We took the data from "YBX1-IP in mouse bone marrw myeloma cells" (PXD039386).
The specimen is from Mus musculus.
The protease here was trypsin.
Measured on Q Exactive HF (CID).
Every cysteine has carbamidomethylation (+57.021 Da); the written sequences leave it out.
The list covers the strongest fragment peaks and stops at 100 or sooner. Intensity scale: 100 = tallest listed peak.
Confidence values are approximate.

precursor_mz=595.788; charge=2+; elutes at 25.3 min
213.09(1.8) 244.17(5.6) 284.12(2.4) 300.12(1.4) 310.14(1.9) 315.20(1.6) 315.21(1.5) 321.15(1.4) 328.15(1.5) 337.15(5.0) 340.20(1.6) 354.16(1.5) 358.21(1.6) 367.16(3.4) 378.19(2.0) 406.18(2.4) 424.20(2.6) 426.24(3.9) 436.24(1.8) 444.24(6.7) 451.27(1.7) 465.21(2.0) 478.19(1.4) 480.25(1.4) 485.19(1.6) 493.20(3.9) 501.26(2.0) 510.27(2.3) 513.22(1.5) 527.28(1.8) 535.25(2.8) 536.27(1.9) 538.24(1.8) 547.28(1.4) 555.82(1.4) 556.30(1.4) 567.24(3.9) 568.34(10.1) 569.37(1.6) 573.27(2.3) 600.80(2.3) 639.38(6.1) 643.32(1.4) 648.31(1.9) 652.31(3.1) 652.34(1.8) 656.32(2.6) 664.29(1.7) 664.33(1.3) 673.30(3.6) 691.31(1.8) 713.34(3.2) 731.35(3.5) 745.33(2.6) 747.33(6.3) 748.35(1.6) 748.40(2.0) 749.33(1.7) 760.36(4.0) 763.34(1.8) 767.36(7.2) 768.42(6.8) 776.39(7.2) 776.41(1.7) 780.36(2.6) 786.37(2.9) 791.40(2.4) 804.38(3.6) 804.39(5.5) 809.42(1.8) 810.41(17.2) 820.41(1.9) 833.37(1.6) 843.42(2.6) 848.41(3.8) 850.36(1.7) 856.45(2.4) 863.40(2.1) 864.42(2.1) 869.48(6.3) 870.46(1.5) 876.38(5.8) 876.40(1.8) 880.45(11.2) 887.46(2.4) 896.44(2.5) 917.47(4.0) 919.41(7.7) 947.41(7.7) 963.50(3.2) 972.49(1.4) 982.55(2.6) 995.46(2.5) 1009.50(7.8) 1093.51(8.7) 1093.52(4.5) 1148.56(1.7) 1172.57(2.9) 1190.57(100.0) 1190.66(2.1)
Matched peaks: {"y2": 244.17, "y3": 315.20, "y4": 444.24, "y6": 656.32, "y7": 713.34, "y8": 810.41, "y11": 1093.52, "b3": 310.14, "b6": 535.25, "b8": 747.33, "b9": 876.38, "b10": 947.41, "y4-H2O": 426.24, "y9-NH3": 864.42, "a10": 919.41, "precursor": 1190.57}
Ranking:
#1 PPDAPGPDEAPK | high
Modifications: none | Formula: C52H79N13O19 | Theoretical neutral mass: 1189.5615 Da | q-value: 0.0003 | Protein's organism: Mus musculus | Stretches of unproven order: P2-D3, P7-D8, P11-K12